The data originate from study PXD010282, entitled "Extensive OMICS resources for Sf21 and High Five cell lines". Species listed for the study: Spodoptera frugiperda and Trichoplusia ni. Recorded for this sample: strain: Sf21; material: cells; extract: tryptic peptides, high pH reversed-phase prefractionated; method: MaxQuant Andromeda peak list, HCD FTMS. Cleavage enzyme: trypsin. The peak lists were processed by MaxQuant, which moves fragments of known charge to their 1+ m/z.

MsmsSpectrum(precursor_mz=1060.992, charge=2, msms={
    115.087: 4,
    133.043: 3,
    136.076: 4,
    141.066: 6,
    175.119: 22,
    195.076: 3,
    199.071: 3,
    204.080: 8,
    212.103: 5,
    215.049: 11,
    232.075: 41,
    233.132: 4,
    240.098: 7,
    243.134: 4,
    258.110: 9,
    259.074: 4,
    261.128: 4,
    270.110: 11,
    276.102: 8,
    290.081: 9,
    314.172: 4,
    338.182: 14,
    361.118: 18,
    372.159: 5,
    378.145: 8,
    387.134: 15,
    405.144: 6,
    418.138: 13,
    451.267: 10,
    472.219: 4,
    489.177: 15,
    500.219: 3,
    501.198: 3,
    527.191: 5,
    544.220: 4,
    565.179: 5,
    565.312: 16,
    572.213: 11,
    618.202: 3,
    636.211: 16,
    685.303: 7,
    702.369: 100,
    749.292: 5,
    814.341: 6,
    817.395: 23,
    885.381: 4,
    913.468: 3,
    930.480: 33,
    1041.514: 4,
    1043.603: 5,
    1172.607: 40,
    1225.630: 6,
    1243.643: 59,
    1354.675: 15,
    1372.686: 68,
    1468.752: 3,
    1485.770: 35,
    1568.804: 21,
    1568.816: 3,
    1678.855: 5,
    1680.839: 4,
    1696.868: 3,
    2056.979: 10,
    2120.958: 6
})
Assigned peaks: y1 at 175.12, y2 at 338.18, y3 at 451.27, y4 at 565.31, y5 at 702.37, y6 at 817.40, y7 at 930.48, y9 at 1172.61, y10 at 1243.64, y11 at 1372.69, y12 at 1485.77, b2 at 232.08, b3 at 361.12, b4 at 489.18, b5 at 636.21, b6 at 749.29, y8-H2O at 1041.51, y10-H2O at 1225.63, y11-H2O at 1354.68, y12-NH3 at 1468.75, y13-CH4SO at 1568.80, y14-CH4SO at 1696.87, b5-CH4SO at 572.21, b5-H2O at 618.20, b6-CH4SO at 685.30, b7-CH4SO at 814.34, b8-CH4SO at 885.38, a2 at 204.08, precursor at 2120.96, M(ox)I-CO internal at 233.13, EQ-H2O internal at 240.10, IE internal at 243.13, EQ internal at 258.11, M(ox)I internal at 261.13, QM(ox) internal at 276.10, C(cam)E internal at 290.08, IEA internal at 314.17, EQM(ox)-H2O internal at 387.13, EQM(ox) internal at 405.14, C(cam)EQ internal at 418.14, C(cam)EQM(ox) internal at 565.18, immonium C(cam) at 133.04, immonium Y at 136.08
Interpretation: AC(cam)EQM(ox)IEALELDHNLYR
Estimated confidence: very high
Mods: carbamidomethylation on C2 and oxidation on M5
Chemical formula: C89H141N25O31S2
Calculated monoisotopic mass: 2119.9667 Da
Backbone bonds with an ion: 14 of 16
Order not fixed by the main ion series: A1-C2, L9-E10